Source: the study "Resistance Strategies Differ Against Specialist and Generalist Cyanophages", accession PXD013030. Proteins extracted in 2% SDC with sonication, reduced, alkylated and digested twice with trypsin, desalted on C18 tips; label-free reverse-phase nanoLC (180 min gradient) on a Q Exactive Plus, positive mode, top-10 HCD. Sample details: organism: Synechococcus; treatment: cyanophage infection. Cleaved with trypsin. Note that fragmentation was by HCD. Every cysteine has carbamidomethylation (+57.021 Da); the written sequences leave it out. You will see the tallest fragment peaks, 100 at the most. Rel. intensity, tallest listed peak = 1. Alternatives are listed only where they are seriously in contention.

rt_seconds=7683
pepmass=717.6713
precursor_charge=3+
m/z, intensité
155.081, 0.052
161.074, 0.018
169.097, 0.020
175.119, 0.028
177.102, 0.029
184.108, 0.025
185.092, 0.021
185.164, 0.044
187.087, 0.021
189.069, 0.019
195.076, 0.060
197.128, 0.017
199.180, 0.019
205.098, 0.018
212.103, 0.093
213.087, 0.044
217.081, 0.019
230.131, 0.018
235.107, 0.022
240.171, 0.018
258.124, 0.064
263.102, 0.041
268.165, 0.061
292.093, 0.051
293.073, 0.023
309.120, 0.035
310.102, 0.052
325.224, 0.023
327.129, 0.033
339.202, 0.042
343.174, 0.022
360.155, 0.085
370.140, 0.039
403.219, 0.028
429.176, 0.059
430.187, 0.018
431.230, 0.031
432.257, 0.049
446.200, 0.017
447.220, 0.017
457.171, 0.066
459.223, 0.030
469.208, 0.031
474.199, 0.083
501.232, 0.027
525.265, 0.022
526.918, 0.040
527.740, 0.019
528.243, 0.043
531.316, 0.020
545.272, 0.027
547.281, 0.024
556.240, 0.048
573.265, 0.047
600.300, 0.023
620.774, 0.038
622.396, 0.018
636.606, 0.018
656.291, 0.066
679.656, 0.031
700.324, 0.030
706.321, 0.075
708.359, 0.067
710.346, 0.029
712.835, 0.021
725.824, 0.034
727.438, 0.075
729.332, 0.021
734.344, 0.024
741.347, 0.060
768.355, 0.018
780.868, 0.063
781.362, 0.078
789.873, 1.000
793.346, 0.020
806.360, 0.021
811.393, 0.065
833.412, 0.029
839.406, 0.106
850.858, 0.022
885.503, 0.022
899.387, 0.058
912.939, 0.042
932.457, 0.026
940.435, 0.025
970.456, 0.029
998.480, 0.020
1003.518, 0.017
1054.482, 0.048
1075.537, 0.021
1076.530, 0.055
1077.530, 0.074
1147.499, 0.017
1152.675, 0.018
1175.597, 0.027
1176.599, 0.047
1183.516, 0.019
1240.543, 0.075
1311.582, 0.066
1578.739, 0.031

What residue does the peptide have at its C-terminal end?
Lysine (K)

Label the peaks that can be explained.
{"789.87": "y(14)++", "839.41": "y(15)++", "212.10": "b(2)+", "360.16": "internal-PDF", "474.20": "b(4)+", "781.36": "y(14)-NH3++", "1240.54": "y(10)+", "457.17": "b(4)-NH3+", "1311.58": "y(11)+", "656.29": "y(11)++", "811.39": "y(6)+", "780.87": "y(14)-H2O++", "268.17": "internal-PGI", "195.08": "b(2)-NH3+", "741.35": "y(13)++", "155.08": "internal-PG", "310.10": "b(3)-NH3+", "432.26": "y(3)+", "556.24": "b(5)-NH3+", "1054.48": "y(8)+", "573.27": "b(5)+", "213.09": "internal-PD", "912.94": "y(16)++", "339.20": "internal-PGIA", "263.10": "internal-DF", "620.77": "y(10)++", "309.12": "b(3)-H2O+", "327.13": "b(3)+", "679.66": "y(18)+++", "1578.74": "y(14)+", "459.22": "internal-PDFV", "970.46": "y(17)++", "710.35": "y(5)+", "545.27": "a(5)+", "940.44": "y(7)+", "184.11": "a(2)+", "547.28": "y(4)+", "525.27": "internal-PGIAGE", "235.11": "internal-DF-CO", "185.09": "internal-PD-CO", "712.84": "y(12)++", "527.74": "y(8)++", "1183.52": "y(9)+", "446.20": "a(4)+", "197.13": "internal-VP"}

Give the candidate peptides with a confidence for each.
#1 NPDFVPGIAGENETYDREK (very strong, 99%)